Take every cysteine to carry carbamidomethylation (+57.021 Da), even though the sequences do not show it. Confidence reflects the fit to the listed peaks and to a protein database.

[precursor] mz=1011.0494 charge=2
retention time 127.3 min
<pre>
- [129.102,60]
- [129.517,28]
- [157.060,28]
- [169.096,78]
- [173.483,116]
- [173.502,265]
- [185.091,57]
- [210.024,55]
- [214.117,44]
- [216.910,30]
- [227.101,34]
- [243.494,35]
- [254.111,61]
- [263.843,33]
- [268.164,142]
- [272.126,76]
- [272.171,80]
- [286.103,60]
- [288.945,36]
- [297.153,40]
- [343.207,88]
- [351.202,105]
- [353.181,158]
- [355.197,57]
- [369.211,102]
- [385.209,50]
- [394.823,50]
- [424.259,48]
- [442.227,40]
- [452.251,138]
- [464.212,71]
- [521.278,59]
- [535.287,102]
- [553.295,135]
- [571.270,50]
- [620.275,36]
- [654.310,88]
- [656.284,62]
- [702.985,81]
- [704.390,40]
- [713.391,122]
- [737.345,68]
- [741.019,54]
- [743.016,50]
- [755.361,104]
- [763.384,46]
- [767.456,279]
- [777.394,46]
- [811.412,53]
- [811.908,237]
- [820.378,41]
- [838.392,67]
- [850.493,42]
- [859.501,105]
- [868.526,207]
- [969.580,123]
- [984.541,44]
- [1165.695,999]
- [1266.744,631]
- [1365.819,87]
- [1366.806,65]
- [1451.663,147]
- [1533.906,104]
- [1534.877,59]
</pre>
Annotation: 157.060 (b2-H2O+), 169.096 (internal PA), 185.091 (internal PS), 227.101 (internal EP), 268.164 (internal PAV), 272.171 (y2+), 286.103 (b3-H2O+), 343.207 (y3+), 353.181 (internal PSPA), 355.197 (internal SPAV), 452.251 (internal PSPAV), 553.295 (internal PSPAVT), 656.284 (b7+), 737.345 (b8-H2O+), 755.361 (b8+), 767.456 (y15++), 838.392 (b9-H2O+), 850.493 (y17-H2O++), 859.501 (y17++), 868.526 (y8+), 969.580 (y9+), 1165.695 (y11+), 1266.744 (y12+), 1365.819 (y13+), 1533.906 (y15+)
Candidate: SSEPSPAVTPVTPTTLIAPR (0.90)
PTMs: none | Formula: C89H149N23O30 | Monoisotopic mass: 2020.0841 Da | Mass error: +0.1 ppm | Bonds covered: 9 of 19 | Protein: Sorting nexin-2 (Snx2, Q9CWK8) | Protein positions: 93-112 | Measured neutral mass: 2020.084 Da | Cleavage: one end was not made by the enzyme | Order not shown by the fragments: S1-E3, P4-S5, P6-A7, P10-V11, P13-I17, P19-R20

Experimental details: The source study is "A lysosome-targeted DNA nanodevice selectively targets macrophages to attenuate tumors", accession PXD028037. This one is from Mus musculus. Digestion: trypsin. Peptides were fragmented with HCD and the spectra were recorded on Orbitrap Fusion Lumos.